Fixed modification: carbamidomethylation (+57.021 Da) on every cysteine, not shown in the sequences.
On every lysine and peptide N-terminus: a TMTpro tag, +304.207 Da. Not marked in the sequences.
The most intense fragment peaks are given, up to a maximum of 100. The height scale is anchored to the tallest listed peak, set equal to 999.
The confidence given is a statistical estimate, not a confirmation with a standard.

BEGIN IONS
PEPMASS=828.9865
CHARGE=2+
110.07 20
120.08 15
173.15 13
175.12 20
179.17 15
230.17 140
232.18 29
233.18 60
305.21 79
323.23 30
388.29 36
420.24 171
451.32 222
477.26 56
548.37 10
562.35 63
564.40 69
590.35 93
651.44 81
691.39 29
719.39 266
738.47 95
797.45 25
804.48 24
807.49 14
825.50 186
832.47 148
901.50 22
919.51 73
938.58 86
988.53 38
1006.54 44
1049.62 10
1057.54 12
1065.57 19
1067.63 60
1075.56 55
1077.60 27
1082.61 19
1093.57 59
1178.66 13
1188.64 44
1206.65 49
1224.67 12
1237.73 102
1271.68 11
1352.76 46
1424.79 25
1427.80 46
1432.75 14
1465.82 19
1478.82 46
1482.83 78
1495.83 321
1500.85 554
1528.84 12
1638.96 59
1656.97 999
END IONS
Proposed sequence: DGLEISSSLK
ID confidence: 99%
Runners-up: -
Formula: C60[13C]14H127N13[15N]4O24 | Calculated mass: 1655.9591 Da | Precursor error: -0.4 ppm | Explained intensity: 66% | Bonds covered: 9 of 9 | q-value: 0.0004 | Protein match: ADP-ribosylation factor-like protein 9 (ARL9, A0A9F5IDC8) | Organism: Python bivittatus | Neutral mass: 1655.958 Da
Marked peaks:
- y1 +K, 451.32
- y2 +L, 564.40
- y3 +S, 651.44
- y4 +S, 738.47
- y5 +S, 825.50
- y6 +I, 938.58
- y7 +E, 1067.63
- y9 +GL, 1237.73
- b1 +D, 420.24
- b2 +G, 477.26
- b3 +L, 590.35
- b4 +E, 719.39
- b5 +I, 832.47
- b6 +S, 919.51
- b7 +S, 1006.54
- b8 +S, 1093.57
- b9 +L, 1206.65
- y5-H2O, 807.49
- y7-H2O, 1049.62
- b6-H2O, 901.50
- b7-H2O, 988.53
- b8-H2O, 1075.56
- b9-H2O, 1188.64
- a3, 562.35
- a4, 691.39
- a5, 804.48
- a8, 1065.57
- a9, 1178.66
- precursor, 1656.97
- whole tag, 305.21

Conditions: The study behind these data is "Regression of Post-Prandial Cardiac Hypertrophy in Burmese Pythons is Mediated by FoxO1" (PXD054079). Biological source: Python bivittatus. Experimental condition: material: heart ventricle tissue; mixed: pooled feeding timepoints (TMT multiplex). Digest: trypsin. Analysis was carried out on Q Exactive HF-X. Multiply charged fragments may be listed at their singly charged m/z, since the data were charge-deconvoluted.